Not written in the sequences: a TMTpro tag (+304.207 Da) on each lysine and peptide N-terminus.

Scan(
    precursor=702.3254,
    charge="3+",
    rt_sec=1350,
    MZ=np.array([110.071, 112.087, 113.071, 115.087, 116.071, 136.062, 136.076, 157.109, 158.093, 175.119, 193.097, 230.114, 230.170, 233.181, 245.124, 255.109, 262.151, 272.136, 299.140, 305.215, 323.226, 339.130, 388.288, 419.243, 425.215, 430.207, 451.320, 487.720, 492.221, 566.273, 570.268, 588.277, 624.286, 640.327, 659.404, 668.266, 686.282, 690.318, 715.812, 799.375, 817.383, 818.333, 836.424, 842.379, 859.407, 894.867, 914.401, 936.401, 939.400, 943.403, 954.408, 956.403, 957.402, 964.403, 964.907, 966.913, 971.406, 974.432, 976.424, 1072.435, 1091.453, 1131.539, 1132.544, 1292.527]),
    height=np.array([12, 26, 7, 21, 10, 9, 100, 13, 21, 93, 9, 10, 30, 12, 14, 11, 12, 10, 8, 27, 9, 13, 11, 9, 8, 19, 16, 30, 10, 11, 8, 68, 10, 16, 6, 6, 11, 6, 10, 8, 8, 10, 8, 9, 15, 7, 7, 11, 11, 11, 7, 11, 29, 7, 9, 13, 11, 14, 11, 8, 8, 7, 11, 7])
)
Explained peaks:
m/z 175.119: y1
m/z 262.151: y2
m/z 425.215: y3
m/z 588.277: y4
m/z 859.407: y6
m/z 430.207: y6 2+
m/z 974.432: y7
m/z 487.720: y7 2+
m/z 640.327: b3
m/z 1131.539: b7
m/z 566.273: b7 2+
m/z 157.109: y1-H2O
m/z 158.093: y1-NH3
m/z 245.124: y2-NH3
m/z 570.268: y4-H2O
m/z 686.282: y5-NH3
m/z 842.379: y6-NH3
m/z 957.402: y7-NH3
m/z 1072.435: y8-NH3
m/z 1292.527: y10-NH3
m/z 836.424: b5-NH3
m/z 272.136: internal-DR
m/z 492.221: internal-YDRG
m/z 112.087: Imm-R-NH3
m/z 136.076: Imm-Y
m/z 305.215: intact tag
First choice: GYDRGYDDRDYYSR
Est. probability: 0.99
PTMs: only the fixed ones; Formula: C85[13C]7H130N24[15N]2O31; Mass error: -1.3 ppm; Share of listed intensity explained: 60%; Bonds covered: 7 of 13; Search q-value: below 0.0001; Protein: Transformer-2 protein homolog beta (TRA2B, P62995); Measured neutral mass: 2103.954 Da; Order taken from the database: G1-D3, R4-D7, R9-D10

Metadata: Sample organism: Homo sapiens. Recorded for this sample: strain: LNCaP; material: nuclear lysate. enzyme=trypsin. The mass spectrometer used was Orbitrap Exploris 480, with HCD as the fragmentation method.